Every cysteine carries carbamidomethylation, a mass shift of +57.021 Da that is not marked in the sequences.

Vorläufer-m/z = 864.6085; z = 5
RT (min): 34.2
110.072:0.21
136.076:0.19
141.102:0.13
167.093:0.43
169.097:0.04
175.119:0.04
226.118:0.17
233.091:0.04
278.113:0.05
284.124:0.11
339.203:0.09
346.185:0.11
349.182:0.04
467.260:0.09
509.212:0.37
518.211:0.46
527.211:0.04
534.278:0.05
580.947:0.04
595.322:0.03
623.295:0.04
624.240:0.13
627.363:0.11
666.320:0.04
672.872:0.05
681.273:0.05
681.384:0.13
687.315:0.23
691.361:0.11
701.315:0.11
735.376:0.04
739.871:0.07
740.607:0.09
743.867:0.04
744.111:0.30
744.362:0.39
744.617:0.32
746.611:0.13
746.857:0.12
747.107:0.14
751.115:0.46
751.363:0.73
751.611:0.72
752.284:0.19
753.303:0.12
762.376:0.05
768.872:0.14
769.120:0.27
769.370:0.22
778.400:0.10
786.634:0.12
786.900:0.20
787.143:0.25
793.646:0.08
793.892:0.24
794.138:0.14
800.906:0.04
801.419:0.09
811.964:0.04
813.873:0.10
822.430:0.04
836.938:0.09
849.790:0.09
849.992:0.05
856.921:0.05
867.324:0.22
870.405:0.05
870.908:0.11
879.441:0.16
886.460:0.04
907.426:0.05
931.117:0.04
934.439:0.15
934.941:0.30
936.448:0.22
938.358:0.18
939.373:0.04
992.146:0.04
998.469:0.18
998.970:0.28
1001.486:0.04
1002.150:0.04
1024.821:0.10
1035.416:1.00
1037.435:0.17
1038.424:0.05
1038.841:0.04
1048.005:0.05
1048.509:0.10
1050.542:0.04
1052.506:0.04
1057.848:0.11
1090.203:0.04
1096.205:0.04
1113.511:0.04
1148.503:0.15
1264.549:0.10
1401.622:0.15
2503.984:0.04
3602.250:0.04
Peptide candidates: none found
Measured neutral mass: 4318.006 Da

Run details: The specimen is from Homo sapiens. The sample: strain: HEK293T; material: cells; treatment: RAD52-FLAG bait; extract: anti-FLAG immunoprecipitation. Peptides were generated by digestion with trypsin. Note that the data were acquired on Q Exactive with HCD fragmentation.